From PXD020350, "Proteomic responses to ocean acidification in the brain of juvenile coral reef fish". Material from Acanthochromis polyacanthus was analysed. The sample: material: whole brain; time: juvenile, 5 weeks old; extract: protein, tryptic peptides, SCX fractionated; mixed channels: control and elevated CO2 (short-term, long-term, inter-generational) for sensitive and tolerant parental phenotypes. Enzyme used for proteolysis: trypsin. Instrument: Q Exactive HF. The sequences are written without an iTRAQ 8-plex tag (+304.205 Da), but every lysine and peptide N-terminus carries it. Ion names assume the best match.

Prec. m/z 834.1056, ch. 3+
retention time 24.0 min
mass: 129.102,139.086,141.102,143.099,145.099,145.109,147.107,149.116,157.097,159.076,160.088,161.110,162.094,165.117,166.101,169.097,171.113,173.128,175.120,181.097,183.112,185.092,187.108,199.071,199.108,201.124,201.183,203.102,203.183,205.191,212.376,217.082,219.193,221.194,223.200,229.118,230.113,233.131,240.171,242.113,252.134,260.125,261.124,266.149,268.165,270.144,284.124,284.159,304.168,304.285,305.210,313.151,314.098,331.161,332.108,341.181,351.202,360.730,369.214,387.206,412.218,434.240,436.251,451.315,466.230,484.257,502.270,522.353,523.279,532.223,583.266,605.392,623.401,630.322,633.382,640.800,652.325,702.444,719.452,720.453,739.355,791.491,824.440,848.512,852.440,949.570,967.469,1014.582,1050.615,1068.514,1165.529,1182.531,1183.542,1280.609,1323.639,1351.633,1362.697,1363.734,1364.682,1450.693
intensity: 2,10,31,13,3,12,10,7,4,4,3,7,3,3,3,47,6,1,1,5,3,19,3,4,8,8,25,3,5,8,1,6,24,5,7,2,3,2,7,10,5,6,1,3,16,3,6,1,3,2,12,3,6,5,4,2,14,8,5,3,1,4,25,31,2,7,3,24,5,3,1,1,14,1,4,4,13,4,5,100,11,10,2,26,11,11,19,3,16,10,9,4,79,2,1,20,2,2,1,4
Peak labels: 451.315 y1 +K | 522.353 y2 +A | 623.401 y3 +T | 720.453 y4 +P | 360.730 y4^2 | 791.491 y5 +A | 848.512 y6 +G | 1050.615 y8 +TT | 436.251 b1 +M | 523.279 b2 +S | 652.325 b3 +E | 739.355 b4 +S | 852.440 b5 +L | 967.469 b6 +D | 1068.514 b7 +T | 1183.542 b8 +D | 1351.633 b10 +PA | 1450.693 b11 +V | 605.392 y3-H2O | 702.444 y4-H2O | 1165.529 b8-H2O | 824.440 a5 | 1323.639 a10 | 141.102 internal PA-CO | 159.076 internal TG | 169.097 internal PA | 171.113 internal AV | 173.128 internal SL-CO | 181.097 internal PT-H2O | 183.112 internal SL-H2O | 185.092 internal TT-H2O | 199.071 internal SE-H2O | 199.108 internal PT | 201.124 internal SL | 203.102 internal TT | 217.082 internal SE | 229.118 internal LD | 230.113 internal TGA | 242.113 internal TTG-H2O | 252.134 internal APT-H2O | 260.125 internal TTG | 268.165 internal PAV | 270.144 internal APT | 284.124 internal DPA | 314.098 internal DTD-H2O | 331.161 internal TTGA | 332.108 internal DTD | 341.181 internal APTA | 369.214 internal PAVT | 305.210 tag ion
First choice: MSESLDTDPAVTTGAPTAK, near certain
Mods: only the fixed ones | Calculated monoisotopic mass: 2499.2988 Da | Share of listed intensity explained: 72% | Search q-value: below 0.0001 | Protein match: Ras-related protein Rab-3 (A0A3Q1EGY3) | Protein positions: 186-204 | Species: Acanthochromis polyacanthus | Measured neutral mass: 2499.295 Da | Residues the ladder does not order: P9-A10